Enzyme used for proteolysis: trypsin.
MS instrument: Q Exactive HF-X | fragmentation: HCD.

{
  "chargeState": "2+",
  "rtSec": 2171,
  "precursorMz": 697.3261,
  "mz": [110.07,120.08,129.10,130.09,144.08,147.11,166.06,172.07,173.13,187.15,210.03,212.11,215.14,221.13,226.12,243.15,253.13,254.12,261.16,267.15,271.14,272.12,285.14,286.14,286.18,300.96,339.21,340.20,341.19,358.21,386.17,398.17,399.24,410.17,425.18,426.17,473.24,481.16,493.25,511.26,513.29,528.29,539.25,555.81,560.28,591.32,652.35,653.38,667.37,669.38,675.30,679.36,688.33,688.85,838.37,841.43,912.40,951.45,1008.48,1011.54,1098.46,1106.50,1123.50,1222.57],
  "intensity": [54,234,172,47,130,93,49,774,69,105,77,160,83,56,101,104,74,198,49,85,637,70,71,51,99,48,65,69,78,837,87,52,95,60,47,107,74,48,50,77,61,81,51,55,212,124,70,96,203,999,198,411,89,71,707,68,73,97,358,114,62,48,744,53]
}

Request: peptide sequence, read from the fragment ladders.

Precursor at m/z 697.3261 and 2+, hence neutral mass 1392.638 Da.

For the y series, read from the C-terminus and start from water plus a proton (19.018):
y1 147.11: +128.09 = K
y2 261.16: +114.05 = N
y3 358.21: +97.05 = P
y4 473.24: +115.03 = D
y5 560.28: +87.04 = S
y6 675.30: +115.02 = D
y7 838.37: +163.07 = Y
y8 951.45: +113.08 = L/I
y9 1008.48: +57.03 = G
y10 1123.50: +115.02 = D
y11 1222.57: +99.07 = V
Taking the last y ion from MH+ leaves 171.07 = possibly G + N (order not shown)

b series, N-terminal residue first, counted from a proton (1.007):
b2 172.07: +171.06 = possibly G + N (order not shown)
b3 271.14: +99.07 = V
b4 386.17: +115.03 = D

The steps fix [171.06]VDGLYDSDPNK, where a mass stands for residues that they leave open. Read L as L or I.

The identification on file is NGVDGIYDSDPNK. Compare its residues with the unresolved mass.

- NG: calculated 171.064, observed 171.06
The whole peptide comes to 1392.616 Da, against 1392.638 measured.

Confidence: 99%
Annotated peaks: 129.10 is y1-H2O, 130.09 is y1-NH3, 144.08 is a2, 147.11 is y1, 172.07 is b2, 212.11 is int. PN, 243.15 is a3, 253.13 is b3-H2O, 254.12 is b3-NH3, 261.16 is y2, 271.14 is b3, 286.14 is int. DGI, 340.20 is y3-H2O, 341.19 is y3-NH3, 358.21 is y3, 386.17 is b4, 425.18 is b5-H2O, 426.17 is b5-NH3, 473.24 is y4, 481.16 is int. YDSD, 539.25 is b6-NH3, 560.28 is y5, 675.30 is y6, 838.37 is y7, 951.45 is y8, 1008.48 is y9, 1123.50 is y10, 1222.57 is y11